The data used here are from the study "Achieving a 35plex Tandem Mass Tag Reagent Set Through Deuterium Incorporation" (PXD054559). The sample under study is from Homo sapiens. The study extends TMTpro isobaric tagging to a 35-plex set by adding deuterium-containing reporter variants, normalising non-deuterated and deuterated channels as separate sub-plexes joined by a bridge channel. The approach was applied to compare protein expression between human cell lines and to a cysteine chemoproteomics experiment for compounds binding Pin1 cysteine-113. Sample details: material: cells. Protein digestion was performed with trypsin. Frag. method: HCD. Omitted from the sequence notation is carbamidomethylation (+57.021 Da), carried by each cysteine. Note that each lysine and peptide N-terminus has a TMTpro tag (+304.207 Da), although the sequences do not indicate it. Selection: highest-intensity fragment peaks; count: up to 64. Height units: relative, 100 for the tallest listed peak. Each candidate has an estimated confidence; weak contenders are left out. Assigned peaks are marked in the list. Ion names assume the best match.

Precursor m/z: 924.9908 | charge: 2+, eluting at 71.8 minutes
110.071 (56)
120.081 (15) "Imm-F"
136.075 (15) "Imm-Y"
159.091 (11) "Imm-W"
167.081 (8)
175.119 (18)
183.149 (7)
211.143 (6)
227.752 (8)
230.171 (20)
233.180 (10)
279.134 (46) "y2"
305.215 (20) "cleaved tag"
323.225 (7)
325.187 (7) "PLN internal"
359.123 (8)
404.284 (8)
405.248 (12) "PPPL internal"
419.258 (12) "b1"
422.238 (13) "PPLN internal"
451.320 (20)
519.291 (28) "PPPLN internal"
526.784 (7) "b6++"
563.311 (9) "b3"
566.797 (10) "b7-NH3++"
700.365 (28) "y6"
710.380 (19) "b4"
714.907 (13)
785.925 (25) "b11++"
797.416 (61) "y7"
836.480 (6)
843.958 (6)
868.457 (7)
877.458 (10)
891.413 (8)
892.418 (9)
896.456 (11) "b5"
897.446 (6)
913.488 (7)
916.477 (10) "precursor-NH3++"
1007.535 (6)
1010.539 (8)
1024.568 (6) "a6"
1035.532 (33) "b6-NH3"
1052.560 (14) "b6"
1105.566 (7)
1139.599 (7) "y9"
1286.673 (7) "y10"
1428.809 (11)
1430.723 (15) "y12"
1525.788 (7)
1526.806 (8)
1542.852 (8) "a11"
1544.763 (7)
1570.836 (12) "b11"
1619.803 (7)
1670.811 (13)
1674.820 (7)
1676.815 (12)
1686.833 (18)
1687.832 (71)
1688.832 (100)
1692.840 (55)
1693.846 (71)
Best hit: NGSFWRPPPLNPY
Confidence: almost certain
Modifications: only the fixed ones | Molecular formula: C82[13C]7H126N20[15N]2O21 | Calculated monoisotopic mass: 1847.9643 Da | Share of listed intensity explained: 41% | Bonds covered: 7 of 12 | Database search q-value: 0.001 | Neutral mass: 1847.967 Da | Residues the ladder does not order: G2-S3, P8-N11, P12-Y13